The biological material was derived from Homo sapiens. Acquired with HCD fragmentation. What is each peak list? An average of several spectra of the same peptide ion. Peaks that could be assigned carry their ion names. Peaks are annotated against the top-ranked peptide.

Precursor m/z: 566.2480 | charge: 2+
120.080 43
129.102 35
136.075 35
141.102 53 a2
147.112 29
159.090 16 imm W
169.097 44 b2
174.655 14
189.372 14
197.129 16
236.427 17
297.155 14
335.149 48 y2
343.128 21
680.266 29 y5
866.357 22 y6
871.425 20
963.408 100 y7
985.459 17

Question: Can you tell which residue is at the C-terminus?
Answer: Arginine (R).

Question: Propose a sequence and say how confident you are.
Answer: APPWTEDC[Carbamidomethyl]R
Estimated probability: 99%